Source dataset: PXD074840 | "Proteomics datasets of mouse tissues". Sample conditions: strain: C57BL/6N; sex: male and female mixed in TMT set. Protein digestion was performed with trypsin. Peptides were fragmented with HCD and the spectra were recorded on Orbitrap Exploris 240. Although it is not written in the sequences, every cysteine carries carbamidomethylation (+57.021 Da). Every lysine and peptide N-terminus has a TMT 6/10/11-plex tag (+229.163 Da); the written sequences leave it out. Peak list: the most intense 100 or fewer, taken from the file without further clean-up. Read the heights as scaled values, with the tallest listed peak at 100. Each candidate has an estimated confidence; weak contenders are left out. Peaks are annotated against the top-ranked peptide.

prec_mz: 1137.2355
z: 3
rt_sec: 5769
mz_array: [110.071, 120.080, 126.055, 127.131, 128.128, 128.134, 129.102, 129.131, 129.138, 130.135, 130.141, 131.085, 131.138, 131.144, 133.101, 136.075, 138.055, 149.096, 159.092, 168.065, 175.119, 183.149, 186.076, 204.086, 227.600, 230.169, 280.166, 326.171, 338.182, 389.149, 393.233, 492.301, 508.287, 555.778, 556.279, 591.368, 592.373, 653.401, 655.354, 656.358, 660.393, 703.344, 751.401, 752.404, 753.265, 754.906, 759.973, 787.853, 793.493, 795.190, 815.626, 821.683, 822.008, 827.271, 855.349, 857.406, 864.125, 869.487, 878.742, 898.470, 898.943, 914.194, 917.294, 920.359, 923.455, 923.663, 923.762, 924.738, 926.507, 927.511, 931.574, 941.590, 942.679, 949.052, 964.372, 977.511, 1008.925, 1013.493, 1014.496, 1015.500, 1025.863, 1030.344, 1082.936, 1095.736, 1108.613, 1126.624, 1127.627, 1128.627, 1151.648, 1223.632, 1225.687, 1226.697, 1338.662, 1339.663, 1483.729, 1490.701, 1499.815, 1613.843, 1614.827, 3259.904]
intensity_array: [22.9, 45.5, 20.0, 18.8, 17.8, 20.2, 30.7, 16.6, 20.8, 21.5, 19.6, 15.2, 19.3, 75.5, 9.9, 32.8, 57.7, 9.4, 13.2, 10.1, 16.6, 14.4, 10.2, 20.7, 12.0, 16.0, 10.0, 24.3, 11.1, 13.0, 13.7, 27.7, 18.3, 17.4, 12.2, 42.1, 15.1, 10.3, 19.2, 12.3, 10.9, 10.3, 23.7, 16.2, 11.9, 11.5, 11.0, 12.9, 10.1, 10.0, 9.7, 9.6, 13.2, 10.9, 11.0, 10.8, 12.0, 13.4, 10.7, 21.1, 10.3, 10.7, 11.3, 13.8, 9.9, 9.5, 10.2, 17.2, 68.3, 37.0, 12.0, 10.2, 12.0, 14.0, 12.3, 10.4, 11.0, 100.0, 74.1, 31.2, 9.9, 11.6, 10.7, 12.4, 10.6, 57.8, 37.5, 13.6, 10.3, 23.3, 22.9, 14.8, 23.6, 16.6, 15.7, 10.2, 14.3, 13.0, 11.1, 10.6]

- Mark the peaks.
  175.119 [y1], 338.182 [y2], 508.287 [y4], 655.354 [y5], 869.487 [y7], 926.507 [y8], 1126.624 [y10], 1225.687 [y11], 1613.843 [y14], 393.233 [b1], 492.301 [b2], 591.368 [b3], 751.401 [b4], 898.470 [b5], 1013.493 [b6], 1223.632 [b8], 1338.662 [b9], 1108.613 [y10-H2O], 326.171 [int. DPL], 389.149 [int. IDC], 120.080 [imm F], 136.075 [imm Y], 230.169 [whole tag], 127.131 [reporter], 128.128 [reporter], 128.134 [reporter], 129.131 [reporter], 129.138 [reporter], 130.135 [reporter], 130.141 [reporter], 131.138 [reporter], 131.144 [reporter], 592.373 [b3 M+1], 656.358 [y5 M+1], 752.404 [b4 M+1], 927.511 [y8 M+1], 1014.496 [b6 M+1], 1015.500 [b6 M+2], 1127.627 [y10 M+1], 1128.627 [y10 M+2], 1226.697 [y11 M+1], 1339.663 [b9 M+1]

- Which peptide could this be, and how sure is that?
  YVVCFDPLDGSSNIDCLVSIGTIFGIYR (firm, 99%)

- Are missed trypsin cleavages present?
  Missed sites: 0.

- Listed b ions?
  b1, b2, b3, b4, b5, b6, b8 and b9.

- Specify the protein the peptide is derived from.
  Fructose-1,6-bisphosphatase 1 (Fbp1, Q9QXD6), residues 114 to 141.